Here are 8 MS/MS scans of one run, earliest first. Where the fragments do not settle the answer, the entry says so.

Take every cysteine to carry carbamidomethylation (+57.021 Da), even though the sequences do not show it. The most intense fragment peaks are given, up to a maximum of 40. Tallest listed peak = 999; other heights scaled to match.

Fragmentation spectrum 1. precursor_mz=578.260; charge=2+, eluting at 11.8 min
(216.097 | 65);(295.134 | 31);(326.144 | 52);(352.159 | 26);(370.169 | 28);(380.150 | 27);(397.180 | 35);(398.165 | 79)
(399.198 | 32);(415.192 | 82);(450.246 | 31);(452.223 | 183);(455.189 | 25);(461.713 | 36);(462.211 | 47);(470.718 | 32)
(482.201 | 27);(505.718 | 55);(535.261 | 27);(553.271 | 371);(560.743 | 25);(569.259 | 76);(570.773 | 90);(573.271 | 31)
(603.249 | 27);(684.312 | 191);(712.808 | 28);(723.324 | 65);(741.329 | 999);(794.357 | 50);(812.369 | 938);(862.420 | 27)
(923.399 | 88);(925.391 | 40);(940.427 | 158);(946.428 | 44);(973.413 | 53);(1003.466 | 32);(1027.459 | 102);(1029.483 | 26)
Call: GASQAGMTGYGR
Chance of being right: 99%
Close rivals: none
Share of listed intensity explained: 85%
From protein: Transgelin (TAGLN, Q01995)
Residues the ladder does not order: G1-A2, G9-R12
Explained peaks:
(216.097 | 65) b3;(295.134 | 31) n/a;(326.144 | 52) b4-H2O;(352.159 | 26) n/a;(370.169 | 28) n/a;(380.150 | 27) n/a;(397.180 | 35) b5-H2O;(398.165 | 79) b5-NH3
(399.198 | 32) n/a;(415.192 | 82) b5;(450.246 | 31) n/a;(452.223 | 183) y4;(455.189 | 25) b6-NH3;(461.713 | 36) y9-H2O 2+;(462.211 | 47) n/a;(470.718 | 32) y9 2+
(482.201 | 27) n/a;(505.718 | 55) y10-NH3 2+;(535.261 | 27) y5-H2O;(553.271 | 371) y5;(560.743 | 25) n/a;(569.259 | 76) precursor-H2O 2+;(570.773 | 90) n/a;(573.271 | 31) n/a
(603.249 | 27) b7;(684.312 | 191) y6;(712.808 | 28) n/a;(723.324 | 65) y7-H2O;(741.329 | 999) y7;(794.357 | 50) y8-H2O;(812.369 | 938) y8;(862.420 | 27) n/a
(923.399 | 88) y9-NH3;(925.391 | 40) n/a;(940.427 | 158) y9;(946.428 | 44) n/a;(973.413 | 53) n/a;(1003.466 | 32) n/a;(1027.459 | 102) y10;(1029.483 | 26) n/a

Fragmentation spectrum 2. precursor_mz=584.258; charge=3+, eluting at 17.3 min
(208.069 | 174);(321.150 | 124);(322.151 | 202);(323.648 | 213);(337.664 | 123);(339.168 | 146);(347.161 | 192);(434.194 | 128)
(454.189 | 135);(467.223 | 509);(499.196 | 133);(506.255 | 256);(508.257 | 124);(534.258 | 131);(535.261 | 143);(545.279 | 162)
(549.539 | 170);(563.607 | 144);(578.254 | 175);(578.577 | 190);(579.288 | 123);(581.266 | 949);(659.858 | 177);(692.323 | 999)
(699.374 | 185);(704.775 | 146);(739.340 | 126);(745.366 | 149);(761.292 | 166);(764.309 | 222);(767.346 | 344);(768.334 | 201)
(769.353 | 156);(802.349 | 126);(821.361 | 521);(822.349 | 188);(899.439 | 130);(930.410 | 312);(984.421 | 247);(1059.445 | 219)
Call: QID(-h2o)QNWYEGEHHGR
Chance of being right: 70%
Close rivals: none
Explained peaks:
(208.069 | 174) n/a;(321.150 | 124) b3-H2O;(322.151 | 202) n/a;(323.648 | 213) n/a;(337.664 | 123) y6-H2O 2+;(339.168 | 146) b3;(347.161 | 192) n/a;(434.194 | 128) n/a
(454.189 | 135) n/a;(467.223 | 509) b4;(499.196 | 133) n/a;(506.255 | 256) y4;(508.257 | 124) n/a;(534.258 | 131) n/a;(535.261 | 143) n/a;(545.279 | 162) n/a
(549.539 | 170) n/a;(563.607 | 144) n/a;(578.254 | 175) precursor-H2O 3+;(578.577 | 190) precursor-NH3 3+;(579.288 | 123) n/a;(581.266 | 949) b5;(659.858 | 177) n/a;(692.323 | 999) y6
(699.374 | 185) n/a;(704.775 | 146) n/a;(739.340 | 126) n/a;(745.366 | 149) n/a;(761.292 | 166) n/a;(764.309 | 222) n/a;(767.346 | 344) b6;(768.334 | 201) n/a
(769.353 | 156) n/a;(802.349 | 126) n/a;(821.361 | 521) y7;(822.349 | 188) n/a;(899.439 | 130) n/a;(930.410 | 312) b7;(984.421 | 247) y8;(1059.445 | 219) b8

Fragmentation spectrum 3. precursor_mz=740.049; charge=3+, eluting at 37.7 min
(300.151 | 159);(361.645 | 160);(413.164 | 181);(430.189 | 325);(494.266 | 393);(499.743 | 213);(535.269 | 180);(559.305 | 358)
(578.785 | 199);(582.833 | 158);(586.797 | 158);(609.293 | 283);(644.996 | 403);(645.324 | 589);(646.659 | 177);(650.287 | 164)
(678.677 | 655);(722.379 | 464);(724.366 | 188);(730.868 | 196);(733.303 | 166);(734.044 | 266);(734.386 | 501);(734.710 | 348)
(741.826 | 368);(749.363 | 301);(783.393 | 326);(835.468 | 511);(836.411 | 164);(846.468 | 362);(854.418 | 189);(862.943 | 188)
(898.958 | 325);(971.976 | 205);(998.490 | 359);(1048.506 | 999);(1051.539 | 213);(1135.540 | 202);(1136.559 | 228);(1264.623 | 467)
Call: IATHADLLLNSASQHSPDSLK
Chance of being right: 90%
Close rivals: none
Share of listed intensity explained: 49%
From protein: Inositol polyphosphate 4-phosphatase type II (INPP4B, O15327)
Termini: one end was not made by the enzyme
Residues the ladder does not order: I1-A2, H4-A5, L9-N10, S13-Q14, H15-S16, P17-K21
Explained peaks:
(300.151 | 159) n/a;(361.645 | 160) n/a;(413.164 | 181) n/a;(430.189 | 325) n/a;(494.266 | 393) b5;(499.743 | 213) y9 2+;(535.269 | 180) y10 2+;(559.305 | 358) y5
(578.785 | 199) y11 2+;(582.833 | 158) n/a;(586.797 | 158) n/a;(609.293 | 283) b6;(644.996 | 403) y18 3+;(645.324 | 589) y18 3+ isotope;(646.659 | 177) n/a;(650.287 | 164) n/a
(678.677 | 655) y19 3+;(722.379 | 464) b7;(724.366 | 188) n/a;(730.868 | 196) n/a;(733.303 | 166) n/a;(734.044 | 266) precursor-H2O 3+;(734.386 | 501) precursor-NH3 3+;(734.710 | 348) n/a
(741.826 | 368) n/a;(749.363 | 301) n/a;(783.393 | 326) y7;(835.468 | 511) b8;(836.411 | 164) n/a;(846.468 | 362) n/a;(854.418 | 189) y16-NH3 2+;(862.943 | 188) y16 2+
(898.958 | 325) n/a;(971.976 | 205) n/a;(998.490 | 359) y9;(1048.506 | 999) n/a;(1051.539 | 213) n/a;(1135.540 | 202) n/a;(1136.559 | 228) n/a;(1264.623 | 467) n/a

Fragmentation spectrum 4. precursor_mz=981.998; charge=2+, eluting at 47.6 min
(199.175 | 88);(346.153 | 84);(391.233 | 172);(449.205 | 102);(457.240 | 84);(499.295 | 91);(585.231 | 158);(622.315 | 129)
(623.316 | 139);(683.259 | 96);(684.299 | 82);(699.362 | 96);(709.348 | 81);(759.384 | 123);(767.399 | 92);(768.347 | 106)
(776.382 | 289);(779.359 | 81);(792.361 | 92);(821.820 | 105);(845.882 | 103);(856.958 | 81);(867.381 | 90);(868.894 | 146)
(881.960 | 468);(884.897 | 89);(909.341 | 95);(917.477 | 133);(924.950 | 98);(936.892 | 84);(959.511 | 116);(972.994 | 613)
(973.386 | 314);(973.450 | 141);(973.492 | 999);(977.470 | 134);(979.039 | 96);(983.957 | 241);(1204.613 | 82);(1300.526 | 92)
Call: EAPNPIHLTVDTSLQN(deam)GR
Chance of being right: 20%
Close rivals: EAPNPIHLTVDTSLQ(deam)NGR - 5%
Explained peaks for the first candidate:
(199.175 | 88) n/a;(346.153 | 84) n/a;(391.233 | 172) n/a;(449.205 | 102) n/a;(457.240 | 84) n/a;(499.295 | 91) n/a;(585.231 | 158) n/a;(622.315 | 129) b6
(623.316 | 139) n/a;(683.259 | 96) n/a;(684.299 | 82) n/a;(699.362 | 96) n/a;(709.348 | 81) n/a;(759.384 | 123) b7;(767.399 | 92) y14-H2O 2+;(768.347 | 106) n/a
(776.382 | 289) y7;(779.359 | 81) n/a;(792.361 | 92) n/a;(821.820 | 105) n/a;(845.882 | 103) n/a;(856.958 | 81) n/a;(867.381 | 90) n/a;(868.894 | 146) n/a
(881.960 | 468) y16 2+;(884.897 | 89) n/a;(909.341 | 95) n/a;(917.477 | 133) y17 2+;(924.950 | 98) n/a;(936.892 | 84) n/a;(959.511 | 116) n/a;(972.994 | 613) precursor-H2O 2+
(973.386 | 314) n/a;(973.450 | 141) y9-NH3;(973.492 | 999) b9;(977.470 | 134) n/a;(979.039 | 96) n/a;(983.957 | 241) n/a;(1204.613 | 82) y11;(1300.526 | 92) n/a

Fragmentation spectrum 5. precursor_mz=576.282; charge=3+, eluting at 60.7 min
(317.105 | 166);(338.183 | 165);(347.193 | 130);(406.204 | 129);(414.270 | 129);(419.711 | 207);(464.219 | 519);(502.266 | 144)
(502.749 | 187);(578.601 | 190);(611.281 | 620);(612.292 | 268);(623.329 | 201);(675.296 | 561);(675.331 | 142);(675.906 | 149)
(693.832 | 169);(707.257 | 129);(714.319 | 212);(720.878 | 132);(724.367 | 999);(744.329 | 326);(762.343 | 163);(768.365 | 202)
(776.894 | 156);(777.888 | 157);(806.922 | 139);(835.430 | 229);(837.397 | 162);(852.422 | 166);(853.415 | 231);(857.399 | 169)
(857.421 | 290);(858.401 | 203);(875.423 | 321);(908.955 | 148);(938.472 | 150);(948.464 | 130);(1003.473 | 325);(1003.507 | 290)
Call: SSSLHYSLQLFEGMK
Chance of being right: 90%
Close rivals: none
Share of listed intensity explained: 43%
From protein: Branched-chain-amino-acid aminotransferase, mitochondrial (BCAT2, O15382)
Termini: one end was not made by the enzyme
Residues the ladder does not order: S3-S7, E12-K15
Explained peaks:
(317.105 | 166) n/a;(338.183 | 165) internal-SLH;(347.193 | 130) n/a;(406.204 | 129) n/a;(414.270 | 129) n/a;(419.711 | 207) n/a;(464.219 | 519) y4;(502.266 | 144) n/a
(502.749 | 187) n/a;(578.601 | 190) n/a;(611.281 | 620) y5;(612.292 | 268) n/a;(623.329 | 201) n/a;(675.296 | 561) n/a;(675.331 | 142) n/a;(675.906 | 149) n/a
(693.832 | 169) n/a;(707.257 | 129) n/a;(714.319 | 212) n/a;(720.878 | 132) n/a;(724.367 | 999) y6;(744.329 | 326) b7-H2O;(762.343 | 163) b7;(768.365 | 202) n/a
(776.894 | 156) y13 2+;(777.888 | 157) n/a;(806.922 | 139) n/a;(835.430 | 229) n/a;(837.397 | 162) n/a;(852.422 | 166) y7;(853.415 | 231) n/a;(857.399 | 169) n/a
(857.421 | 290) b8-H2O;(858.401 | 203) n/a;(875.423 | 321) b8;(908.955 | 148) n/a;(938.472 | 150) n/a;(948.464 | 130) n/a;(1003.473 | 325) b9;(1003.507 | 290) n/a

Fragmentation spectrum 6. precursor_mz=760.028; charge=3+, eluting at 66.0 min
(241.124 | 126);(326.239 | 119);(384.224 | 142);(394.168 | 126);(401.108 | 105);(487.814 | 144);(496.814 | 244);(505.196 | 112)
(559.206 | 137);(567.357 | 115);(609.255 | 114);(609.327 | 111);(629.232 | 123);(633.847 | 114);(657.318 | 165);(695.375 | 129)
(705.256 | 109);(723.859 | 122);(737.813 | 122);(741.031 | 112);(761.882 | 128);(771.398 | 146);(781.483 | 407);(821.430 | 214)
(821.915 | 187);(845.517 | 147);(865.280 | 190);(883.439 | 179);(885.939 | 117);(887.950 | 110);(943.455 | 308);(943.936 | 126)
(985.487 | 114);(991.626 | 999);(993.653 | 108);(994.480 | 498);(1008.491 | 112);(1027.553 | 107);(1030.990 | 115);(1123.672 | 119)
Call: GYATDETEECMPLTIVLAHK
Chance of being right: 90%
Close rivals: none
Share of listed intensity explained: 35%
From protein: S-adenosylmethionine synthase isoform type-2 (MAT2A, P31153)
Termini: one end was not made by the enzyme
Residues the ladder does not order: G1-T4, T7-M11, P12-L13, T14-I15, V16-K20
Explained peaks:
(241.124 | 126) n/a;(326.239 | 119) n/a;(384.224 | 142) n/a;(394.168 | 126) n/a;(401.108 | 105) n/a;(487.814 | 144) y9-NH3 2+;(496.814 | 244) n/a;(505.196 | 112) n/a
(559.206 | 137) n/a;(567.357 | 115) y5;(609.255 | 114) n/a;(609.327 | 111) n/a;(629.232 | 123) n/a;(633.847 | 114) n/a;(657.318 | 165) n/a;(695.375 | 129) n/a
(705.256 | 109) n/a;(723.859 | 122) n/a;(737.813 | 122) n/a;(741.031 | 112) n/a;(761.882 | 128) y13-H2O 2+;(771.398 | 146) n/a;(781.483 | 407) y7;(821.430 | 214) y14 2+
(821.915 | 187) n/a;(845.517 | 147) n/a;(865.280 | 190) n/a;(883.439 | 179) n/a;(885.939 | 117) y15 2+;(887.950 | 110) n/a;(943.455 | 308) y16 2+;(943.936 | 126) n/a
(985.487 | 114) n/a;(991.626 | 999) y9;(993.653 | 108) n/a;(994.480 | 498) n/a;(1008.491 | 112) n/a;(1027.553 | 107) n/a;(1030.990 | 115) n/a;(1123.672 | 119) n/a

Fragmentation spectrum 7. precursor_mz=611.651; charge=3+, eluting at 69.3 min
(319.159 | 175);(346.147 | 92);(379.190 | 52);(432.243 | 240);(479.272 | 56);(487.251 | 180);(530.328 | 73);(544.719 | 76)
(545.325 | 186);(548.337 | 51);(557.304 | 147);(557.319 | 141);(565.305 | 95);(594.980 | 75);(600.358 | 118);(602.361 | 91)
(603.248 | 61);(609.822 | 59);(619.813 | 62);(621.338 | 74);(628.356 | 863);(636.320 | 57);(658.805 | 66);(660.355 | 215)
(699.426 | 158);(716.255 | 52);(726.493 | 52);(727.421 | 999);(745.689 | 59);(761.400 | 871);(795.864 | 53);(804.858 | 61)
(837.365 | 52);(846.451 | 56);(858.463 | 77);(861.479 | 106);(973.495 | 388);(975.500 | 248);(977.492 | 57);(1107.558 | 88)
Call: RPFGVAVMDVTDIIN(deam)GK
Chance of being right: 95%
Close rivals: none
Share of listed intensity explained: 74%
From protein: Dedicator of cytokinesis protein 1 (DOCK1, Q14185)
Residues the ladder does not order: R1-V5, N15-K17
Explained peaks:
(319.159 | 175) y3;(346.147 | 92) n/a;(379.190 | 52) n/a;(432.243 | 240) y4;(479.272 | 56) n/a;(487.251 | 180) b9 2+;(530.328 | 73) n/a;(544.719 | 76) n/a
(545.325 | 186) y5;(548.337 | 51) n/a;(557.304 | 147) n/a;(557.319 | 141) b5;(565.305 | 95) n/a;(594.980 | 75) n/a;(600.358 | 118) a6;(602.361 | 91) n/a
(603.248 | 61) n/a;(609.822 | 59) n/a;(619.813 | 62) n/a;(621.338 | 74) n/a;(628.356 | 863) b6;(636.320 | 57) b12-NH3 2+;(658.805 | 66) n/a;(660.355 | 215) y6
(699.426 | 158) a7;(716.255 | 52) n/a;(726.493 | 52) n/a;(727.421 | 999) b7;(745.689 | 59) n/a;(761.400 | 871) y7;(795.864 | 53) n/a;(804.858 | 61) n/a
(837.365 | 52) n/a;(846.451 | 56) n/a;(858.463 | 77) b8;(861.479 | 106) n/a;(973.495 | 388) b9;(975.500 | 248) y9;(977.492 | 57) n/a;(1107.558 | 88) n/a

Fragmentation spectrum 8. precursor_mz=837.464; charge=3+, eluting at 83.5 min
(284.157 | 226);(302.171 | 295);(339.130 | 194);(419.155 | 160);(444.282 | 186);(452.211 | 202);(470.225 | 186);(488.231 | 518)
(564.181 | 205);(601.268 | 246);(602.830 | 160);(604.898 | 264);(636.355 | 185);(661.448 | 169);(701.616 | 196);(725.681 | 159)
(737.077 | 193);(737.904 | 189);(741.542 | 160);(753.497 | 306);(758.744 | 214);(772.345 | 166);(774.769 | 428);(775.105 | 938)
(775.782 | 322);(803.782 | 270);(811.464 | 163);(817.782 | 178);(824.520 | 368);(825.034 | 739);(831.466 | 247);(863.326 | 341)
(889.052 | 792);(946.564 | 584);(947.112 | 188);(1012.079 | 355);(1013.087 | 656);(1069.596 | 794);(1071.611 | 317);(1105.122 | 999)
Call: TSLADMDEPQTLTLLKPVLGVLR
Chance of being right: 90%
Close rivals: none
Share of listed intensity explained: 61%
From protein: Ubiquitin-like modifier-activating enzyme 7 (UBA7, P41226)
Termini: one end was not made by the enzyme
Residues the ladder does not order: P9-T11, T13-K16, P17-R23
Explained peaks:
(284.157 | 226) b3-H2O;(302.171 | 295) b3;(339.130 | 194) n/a;(419.155 | 160) n/a;(444.282 | 186) n/a;(452.211 | 202) n/a;(470.225 | 186) b5-H2O;(488.231 | 518) b5
(564.181 | 205) n/a;(601.268 | 246) b6-H2O;(602.830 | 160) n/a;(604.898 | 264) y11 2+;(636.355 | 185) n/a;(661.448 | 169) y12 2+;(701.616 | 196) n/a;(725.681 | 159) n/a
(737.077 | 193) y20 3+;(737.904 | 189) n/a;(741.542 | 160) n/a;(753.497 | 306) y7;(758.744 | 214) n/a;(772.345 | 166) n/a;(774.769 | 428) y21 3+;(775.105 | 938) y21 3+ isotope
(775.782 | 322) n/a;(803.782 | 270) y22 3+;(811.464 | 163) n/a;(817.782 | 178) n/a;(824.520 | 368) y15 2+;(825.034 | 739) n/a;(831.466 | 247) precursor-H2O 3+;(863.326 | 341) n/a
(889.052 | 792) y16 2+;(946.564 | 584) y17 2+;(947.112 | 188) n/a;(1012.079 | 355) y18 2+;(1013.087 | 656) n/a;(1069.596 | 794) y19 2+;(1071.611 | 317) n/a;(1105.122 | 999) y20 2+

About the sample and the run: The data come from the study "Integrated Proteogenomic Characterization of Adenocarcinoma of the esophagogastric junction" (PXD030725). The sample was taken from Homo sapiens. Recorded for this sample: material: esophagogastric junction tissue. The peptides come from proteins digested with trypsin. The peptides were measured on autoflex.